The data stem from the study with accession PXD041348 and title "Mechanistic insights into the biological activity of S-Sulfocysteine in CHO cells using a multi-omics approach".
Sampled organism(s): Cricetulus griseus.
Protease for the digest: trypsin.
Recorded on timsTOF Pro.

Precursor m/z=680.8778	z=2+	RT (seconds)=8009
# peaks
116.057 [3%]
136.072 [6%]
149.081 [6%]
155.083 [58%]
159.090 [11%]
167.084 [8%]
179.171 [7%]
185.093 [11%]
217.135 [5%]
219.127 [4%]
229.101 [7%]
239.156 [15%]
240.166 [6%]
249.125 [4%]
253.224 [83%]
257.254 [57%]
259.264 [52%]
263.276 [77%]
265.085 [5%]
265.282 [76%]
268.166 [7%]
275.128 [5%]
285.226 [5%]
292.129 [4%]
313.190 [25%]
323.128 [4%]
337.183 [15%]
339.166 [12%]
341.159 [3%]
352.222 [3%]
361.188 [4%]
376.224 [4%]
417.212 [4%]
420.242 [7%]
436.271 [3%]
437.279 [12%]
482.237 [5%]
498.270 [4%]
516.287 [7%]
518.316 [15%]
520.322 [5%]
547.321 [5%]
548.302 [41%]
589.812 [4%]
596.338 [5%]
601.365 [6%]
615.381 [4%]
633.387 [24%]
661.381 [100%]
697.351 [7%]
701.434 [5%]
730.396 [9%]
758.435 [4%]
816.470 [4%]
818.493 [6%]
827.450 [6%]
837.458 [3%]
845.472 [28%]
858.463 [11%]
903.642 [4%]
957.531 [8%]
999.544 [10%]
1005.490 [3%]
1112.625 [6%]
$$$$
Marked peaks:
- 661.38: b3
- 548.30: b2
- 845.47: b5
- 633.39: a3
- 339.17: int PSPG
- 999.54: b7
- 516.29: y5
- 420.24: b1
- 268.17: int PGL
- 1112.63: b8
- 827.45: b5-H2O
- 249.13: y2
- 758.44: b4
Shortlist:
- (+304.21)-DQIPSPGLMV: 0.99
Precursor error: +1.3 ppm; Explained intensity: 27%; Measured neutral mass: 1359.741 Da; Cleavage: one end was not made by the enzyme; Order taken from the database: P6-G7, M9-V10